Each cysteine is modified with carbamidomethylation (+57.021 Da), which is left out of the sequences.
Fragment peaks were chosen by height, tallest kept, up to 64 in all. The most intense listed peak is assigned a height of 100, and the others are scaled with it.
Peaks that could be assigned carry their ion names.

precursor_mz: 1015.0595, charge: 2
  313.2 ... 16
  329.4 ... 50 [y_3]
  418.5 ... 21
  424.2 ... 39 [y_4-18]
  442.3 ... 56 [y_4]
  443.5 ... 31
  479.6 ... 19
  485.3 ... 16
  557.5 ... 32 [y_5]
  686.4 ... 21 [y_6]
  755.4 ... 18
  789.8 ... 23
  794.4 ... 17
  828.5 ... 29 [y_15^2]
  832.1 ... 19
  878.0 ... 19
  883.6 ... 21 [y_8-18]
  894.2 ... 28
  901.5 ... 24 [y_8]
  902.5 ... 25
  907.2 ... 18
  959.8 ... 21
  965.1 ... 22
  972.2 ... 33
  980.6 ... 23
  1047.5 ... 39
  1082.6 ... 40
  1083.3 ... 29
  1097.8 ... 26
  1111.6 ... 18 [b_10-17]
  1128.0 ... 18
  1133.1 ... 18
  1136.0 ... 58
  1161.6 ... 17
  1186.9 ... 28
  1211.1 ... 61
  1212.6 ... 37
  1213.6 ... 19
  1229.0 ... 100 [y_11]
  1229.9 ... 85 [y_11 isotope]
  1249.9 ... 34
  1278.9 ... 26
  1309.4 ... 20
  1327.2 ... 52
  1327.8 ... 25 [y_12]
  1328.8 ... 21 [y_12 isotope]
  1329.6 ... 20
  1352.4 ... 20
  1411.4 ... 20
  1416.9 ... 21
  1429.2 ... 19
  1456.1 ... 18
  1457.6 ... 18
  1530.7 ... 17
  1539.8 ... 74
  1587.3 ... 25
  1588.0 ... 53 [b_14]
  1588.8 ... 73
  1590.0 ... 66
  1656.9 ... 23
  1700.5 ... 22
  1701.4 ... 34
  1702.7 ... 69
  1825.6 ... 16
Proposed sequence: LFLVQTVQQASKEDIPGR
Confidence in the match: almost certain
PTMs: none
Molecular formula: C90H149N25O28
Explained intensity: 28%
Backbone bonds with an ion: 8 of 17
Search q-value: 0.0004
From protein: Latexin (Lxn, P70202)
Organism: Mus musculus
Measured neutral mass: 2028.104 Da

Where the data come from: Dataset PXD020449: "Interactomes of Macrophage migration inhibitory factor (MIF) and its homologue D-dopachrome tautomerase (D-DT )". Material from Mus musculus was analysed. Sample details: strain: NIH 3T3; material: fibroblast cell lysate; extract: streptavidin pull-down of biotinylated proteins, SDS-PAGE gel slices. Digested with trypsin. Low-resolution MS/MS; allow 0.5 m/z on fragment masses.